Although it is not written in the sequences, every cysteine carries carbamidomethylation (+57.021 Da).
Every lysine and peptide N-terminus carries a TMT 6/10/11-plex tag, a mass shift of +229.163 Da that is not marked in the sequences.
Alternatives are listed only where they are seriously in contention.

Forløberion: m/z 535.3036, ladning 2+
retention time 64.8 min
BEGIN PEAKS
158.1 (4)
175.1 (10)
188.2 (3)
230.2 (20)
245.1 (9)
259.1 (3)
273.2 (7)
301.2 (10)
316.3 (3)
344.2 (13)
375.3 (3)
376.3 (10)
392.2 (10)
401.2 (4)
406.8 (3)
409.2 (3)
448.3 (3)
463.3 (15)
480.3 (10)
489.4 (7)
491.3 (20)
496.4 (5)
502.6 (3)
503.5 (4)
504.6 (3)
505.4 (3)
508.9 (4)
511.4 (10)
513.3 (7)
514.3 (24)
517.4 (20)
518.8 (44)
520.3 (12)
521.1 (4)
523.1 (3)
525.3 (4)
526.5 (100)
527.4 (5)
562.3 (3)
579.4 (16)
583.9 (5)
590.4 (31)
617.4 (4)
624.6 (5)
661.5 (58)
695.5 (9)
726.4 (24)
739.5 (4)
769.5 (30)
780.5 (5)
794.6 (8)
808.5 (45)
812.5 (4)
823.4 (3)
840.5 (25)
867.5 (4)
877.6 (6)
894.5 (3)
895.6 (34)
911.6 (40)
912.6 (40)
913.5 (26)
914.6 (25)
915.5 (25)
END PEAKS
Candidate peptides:
#1 NFVAFSR (secure)
Modified residues: only the fixed ones; Theoretical neutral mass: 1068.5919 Da; Precursor mass error: +0.7 ppm; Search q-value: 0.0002; Source protein: Kelch-like protein 22 (KLHL22, Q53GT1); Residues: 178-184
Ion assignments: y(1)-NH3 (158.1), y(1) (175.1), y(2)-NH3 (245.1), a(1) (316.3), b(1) (344.2), y(3)-NH3 (392.2), y(3) (409.2), a(2) (463.3), y(4) (480.3), b(2) (491.3), precursor-H2O 2+ (526.5), y(5) (579.4), b(3) (590.4), b(4) (661.5), y(6) (726.4), a(5) (780.5), b(5) (808.5), b(6)-H2O (877.6), b(6) (895.6)

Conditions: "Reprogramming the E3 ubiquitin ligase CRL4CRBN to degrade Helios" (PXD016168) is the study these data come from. Source species: Homo sapiens. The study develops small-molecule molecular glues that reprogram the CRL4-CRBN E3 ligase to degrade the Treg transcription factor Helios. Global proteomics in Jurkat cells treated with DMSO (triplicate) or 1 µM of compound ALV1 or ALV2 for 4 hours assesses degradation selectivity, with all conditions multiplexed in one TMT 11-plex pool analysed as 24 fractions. Sample details: run type: fraction series; strain: Jurkat; material: cells; health: T-cell acute lymphoblastic leukemia cell line; time: 4 hours; tmt channels: vehicle (DMSO) x3, ALV1 1 µM, ALV2 1 µM; fraction: 15. The digest was prepared with trypsin. Fragment spectra were generated by CID and measured on Orbitrap Fusion Lumos. Fragment masses are of low resolution, good to about 0.5 m/z.